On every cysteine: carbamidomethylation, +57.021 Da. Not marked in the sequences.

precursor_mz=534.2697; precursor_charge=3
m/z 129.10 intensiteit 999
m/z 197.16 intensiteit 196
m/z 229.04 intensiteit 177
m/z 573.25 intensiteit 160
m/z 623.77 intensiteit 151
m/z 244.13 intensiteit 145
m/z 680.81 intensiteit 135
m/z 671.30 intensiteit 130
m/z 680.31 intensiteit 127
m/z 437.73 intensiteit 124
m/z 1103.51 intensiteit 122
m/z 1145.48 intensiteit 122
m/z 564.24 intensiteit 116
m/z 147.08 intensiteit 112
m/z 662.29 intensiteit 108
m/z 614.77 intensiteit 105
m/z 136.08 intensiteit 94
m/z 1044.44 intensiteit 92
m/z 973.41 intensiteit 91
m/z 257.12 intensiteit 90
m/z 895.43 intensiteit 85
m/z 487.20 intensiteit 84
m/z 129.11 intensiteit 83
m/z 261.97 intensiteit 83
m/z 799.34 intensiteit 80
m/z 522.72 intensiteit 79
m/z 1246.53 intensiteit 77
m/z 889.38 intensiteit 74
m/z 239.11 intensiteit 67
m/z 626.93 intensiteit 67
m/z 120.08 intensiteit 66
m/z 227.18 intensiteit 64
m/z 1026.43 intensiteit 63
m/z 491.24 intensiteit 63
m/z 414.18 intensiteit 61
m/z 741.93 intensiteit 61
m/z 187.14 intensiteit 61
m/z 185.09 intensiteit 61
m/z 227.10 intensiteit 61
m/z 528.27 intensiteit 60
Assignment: KILTTASSHEFEHT (99%)
Modified residues: none | Elemental formula: C70H109N19O24 | Error: -1.3 ppm | Bonds covered: 8 of 13 | Organism: Homo sapiens
Explained peaks: imm F at 120.08; y2-H2O at 239.11; y2 at 257.12; HEF internal at 414.18; y8++ at 487.20; y9++ at 522.72; p-H2O+++ at 528.27; y10-H2O++ at 564.24; y10++ at 573.25; y11-H2O++ at 614.77; y11++ at 623.77; y5 at 662.29; y12-H2O++ at 671.30; y12++ at 680.31; y12++ iso1 at 680.81; y6 at 799.34; y8 at 973.41; y9-H2O at 1026.43; y9 at 1044.44; y10 at 1145.48; y11 at 1246.53

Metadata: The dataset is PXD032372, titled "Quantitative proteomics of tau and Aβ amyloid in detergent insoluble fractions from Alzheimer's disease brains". Biological source: Homo sapiens. Conditions of this sample: material: frontal cortex; clinical group: Alzheimer's disease. Peptides were generated by digestion with Lys-N. Acquired on Orbitrap Eclipse with HCD.